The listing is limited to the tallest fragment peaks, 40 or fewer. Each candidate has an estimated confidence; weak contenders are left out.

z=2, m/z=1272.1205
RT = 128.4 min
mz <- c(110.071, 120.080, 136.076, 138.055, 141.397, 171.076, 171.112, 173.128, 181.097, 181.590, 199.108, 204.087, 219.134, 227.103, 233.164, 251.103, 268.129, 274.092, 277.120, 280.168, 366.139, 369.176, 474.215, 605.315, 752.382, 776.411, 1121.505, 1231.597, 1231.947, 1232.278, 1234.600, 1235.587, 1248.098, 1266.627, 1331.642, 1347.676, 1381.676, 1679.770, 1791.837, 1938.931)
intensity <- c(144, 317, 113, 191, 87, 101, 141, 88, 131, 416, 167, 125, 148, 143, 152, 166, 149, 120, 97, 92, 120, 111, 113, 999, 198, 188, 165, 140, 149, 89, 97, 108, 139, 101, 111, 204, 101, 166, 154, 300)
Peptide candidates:
1. LFDQFFGEHLLESDLFPTSTSL | 0.90
Modifications: none
Elemental formula: C119H171N25O37
Calculated mass: 2542.2268 Da
Precursor error: -0.1 ppm
Matched intensity: 46%
Protein: Alpha-crystallin B chain (CRYAB, P02511)
Location: 23-44
Organism: Homo sapiens
Cleavage: one end was not made by the enzyme
Order not shown by the fragments: L1-H9, E12-L15, P17-T20, S21-L22
Peak identities: 605.315 y6 | 120.080 imm. F | 1938.931 b16 | 1347.676 b11 | 752.382 y7 | 199.108 PT internal | 1121.505 b9 | 233.164 a2 | 219.134 y2 | 110.071 imm. H | 171.112 PT-CO internal | 181.097 PT-H2O internal | 1234.600 b10

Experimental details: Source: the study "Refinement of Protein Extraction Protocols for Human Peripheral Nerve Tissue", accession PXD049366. The sample under study is from Homo sapiens. Proteins were digested with trypsin. Instrument: Orbitrap Eclipse, HCD.